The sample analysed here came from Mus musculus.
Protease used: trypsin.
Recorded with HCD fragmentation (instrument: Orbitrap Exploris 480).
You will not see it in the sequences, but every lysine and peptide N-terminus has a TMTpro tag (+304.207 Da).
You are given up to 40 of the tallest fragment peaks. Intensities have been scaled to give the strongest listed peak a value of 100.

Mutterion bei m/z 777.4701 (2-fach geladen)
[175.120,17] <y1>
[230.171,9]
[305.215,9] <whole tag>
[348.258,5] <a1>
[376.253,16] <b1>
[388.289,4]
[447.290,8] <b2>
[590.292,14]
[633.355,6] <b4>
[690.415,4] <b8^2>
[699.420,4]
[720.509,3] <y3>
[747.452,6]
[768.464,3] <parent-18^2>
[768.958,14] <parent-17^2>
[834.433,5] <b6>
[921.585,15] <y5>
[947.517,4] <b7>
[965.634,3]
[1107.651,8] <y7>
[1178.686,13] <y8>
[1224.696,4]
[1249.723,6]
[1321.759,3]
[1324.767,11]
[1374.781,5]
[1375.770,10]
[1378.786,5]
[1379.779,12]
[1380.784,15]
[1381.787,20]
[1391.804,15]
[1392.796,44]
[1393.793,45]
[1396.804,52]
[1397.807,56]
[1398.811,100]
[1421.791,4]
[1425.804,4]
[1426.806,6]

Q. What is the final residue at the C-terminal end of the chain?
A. R (arginine).

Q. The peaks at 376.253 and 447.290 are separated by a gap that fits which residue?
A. A gap of 71.037 fits alanine (A), residue mass 71.037.

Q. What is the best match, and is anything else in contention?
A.
* AAGESNLKR, 0.99

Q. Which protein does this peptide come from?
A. Aldehyde dehydrogenase X, mitochondrial (Aldh1b1, Q9CZS1), residues 275 to 283.

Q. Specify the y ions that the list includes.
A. y1, y3, y5, y7 and y8.

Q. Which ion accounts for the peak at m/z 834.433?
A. mz=834.433; ion=b6; description=the first 6 residues (AAGESN), charge 1+

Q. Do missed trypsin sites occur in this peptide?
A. The chain stayed uncut after K8, which makes 1.